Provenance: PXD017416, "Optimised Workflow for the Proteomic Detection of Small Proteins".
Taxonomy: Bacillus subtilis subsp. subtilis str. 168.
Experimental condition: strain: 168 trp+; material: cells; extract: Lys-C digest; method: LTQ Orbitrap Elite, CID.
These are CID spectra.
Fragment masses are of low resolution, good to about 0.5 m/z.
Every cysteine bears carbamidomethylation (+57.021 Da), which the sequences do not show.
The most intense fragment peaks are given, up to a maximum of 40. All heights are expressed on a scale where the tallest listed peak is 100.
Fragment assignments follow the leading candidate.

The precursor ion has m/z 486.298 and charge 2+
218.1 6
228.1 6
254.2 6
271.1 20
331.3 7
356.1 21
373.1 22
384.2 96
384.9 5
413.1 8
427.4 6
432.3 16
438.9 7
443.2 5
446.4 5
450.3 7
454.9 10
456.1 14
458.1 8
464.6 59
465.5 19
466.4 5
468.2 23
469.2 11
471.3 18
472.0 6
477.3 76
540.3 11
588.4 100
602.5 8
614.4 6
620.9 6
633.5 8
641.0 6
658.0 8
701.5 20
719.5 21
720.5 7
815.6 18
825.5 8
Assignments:
218.1  y2
254.2  b2-NH3
271.1  b2
331.3  y3
356.1  a3
384.2  b3
432.3  y4
471.3  y5-H2O
477.3  prec-H2O++
540.3  b5
588.4  y6
701.5  y7
815.6  y8
825.5  b8
Hits:
#1 (carb)-LNIVGTLAK (strong, 85%)
Monoisotopic mass: 970.5811 Da
Matched intensity: 59%
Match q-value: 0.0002
Protein match: Probable 6-phospho-beta-glucosidase (licH, P46320)
Protein's organism: Bacillus subtilis
Residues the ladder does not order: V4-G5